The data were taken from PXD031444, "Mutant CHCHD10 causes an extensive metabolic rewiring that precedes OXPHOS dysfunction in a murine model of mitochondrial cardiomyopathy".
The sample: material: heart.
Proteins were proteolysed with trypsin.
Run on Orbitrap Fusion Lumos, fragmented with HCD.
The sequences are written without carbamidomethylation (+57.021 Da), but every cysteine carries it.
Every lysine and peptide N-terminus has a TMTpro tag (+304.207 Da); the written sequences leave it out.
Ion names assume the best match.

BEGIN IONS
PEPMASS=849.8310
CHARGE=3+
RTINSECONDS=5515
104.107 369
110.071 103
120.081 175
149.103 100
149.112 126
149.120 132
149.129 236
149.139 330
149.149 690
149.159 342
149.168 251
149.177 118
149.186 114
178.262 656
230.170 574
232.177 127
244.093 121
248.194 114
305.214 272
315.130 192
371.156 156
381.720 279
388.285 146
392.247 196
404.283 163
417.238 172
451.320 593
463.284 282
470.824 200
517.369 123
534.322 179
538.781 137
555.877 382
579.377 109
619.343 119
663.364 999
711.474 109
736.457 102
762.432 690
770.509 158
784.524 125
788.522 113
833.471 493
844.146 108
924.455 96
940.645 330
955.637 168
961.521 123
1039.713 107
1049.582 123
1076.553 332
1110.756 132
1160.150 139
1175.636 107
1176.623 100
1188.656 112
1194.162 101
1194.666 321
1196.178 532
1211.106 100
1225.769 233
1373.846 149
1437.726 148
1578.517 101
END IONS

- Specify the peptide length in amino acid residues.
  Length: 16 residues.

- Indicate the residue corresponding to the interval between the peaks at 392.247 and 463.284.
  A gap of 71.037 fits alanine (A), residue mass 71.037.

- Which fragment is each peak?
  immonium F at 120.08, cleaved tag at 305.21, internal AQD at 315.13, b1 at 392.25, y1 at 451.32, b2 at 463.28, y3++ at 470.82, b3 at 534.32, y5++ at 555.88, b4 at 663.36, y8++ at 736.46, b5 at 762.43, b6 at 833.47, prec-NH3+++ at 844.15, y3 at 940.65, b7 at 961.52, y4 at 1039.71, b8 at 1076.55, y5 at 1110.76, b9 at 1175.64, y6 at 1225.77, b11 at 1437.73

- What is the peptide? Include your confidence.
  SAAEVAQDVFDAVGKK
Conf.: strong, 90%

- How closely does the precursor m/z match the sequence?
  A theoretical m/z of 849.8248 puts the error at +7.3 ppm.

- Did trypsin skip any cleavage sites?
  1 (after K15).

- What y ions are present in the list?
  y1, y3, y4, y5, y6 and y8.